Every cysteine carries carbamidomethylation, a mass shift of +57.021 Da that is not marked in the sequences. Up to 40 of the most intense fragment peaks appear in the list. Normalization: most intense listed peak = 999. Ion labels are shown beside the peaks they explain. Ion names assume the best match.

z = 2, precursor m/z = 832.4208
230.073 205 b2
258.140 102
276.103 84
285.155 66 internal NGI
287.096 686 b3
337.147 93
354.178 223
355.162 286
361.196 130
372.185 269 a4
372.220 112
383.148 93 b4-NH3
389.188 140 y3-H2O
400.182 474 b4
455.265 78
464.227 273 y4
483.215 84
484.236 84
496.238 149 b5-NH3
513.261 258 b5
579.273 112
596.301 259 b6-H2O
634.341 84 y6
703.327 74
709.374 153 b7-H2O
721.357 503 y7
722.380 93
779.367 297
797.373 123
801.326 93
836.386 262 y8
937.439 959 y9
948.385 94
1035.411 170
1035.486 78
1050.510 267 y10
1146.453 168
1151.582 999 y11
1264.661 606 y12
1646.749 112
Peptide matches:
1. DNGIITITDSGIGMTR, 0.99
Modified residues: none; Calculated mass: 1662.8247 Da; Precursor mass error: +1.4 ppm; Bond coverage: 10 of 15; Observed mass: 1662.827 Da; Order not fixed by the main ion series: D1-N2, G11-I12, G13-R16

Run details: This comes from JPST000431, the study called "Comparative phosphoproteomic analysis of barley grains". The sample: organism: Hordeum vulgare; material: seed embryo; extract: phosphopeptide enrichment (HAMMOC). The sample was digested using trypsin. The mass spectrometer was TripleTOF 5600.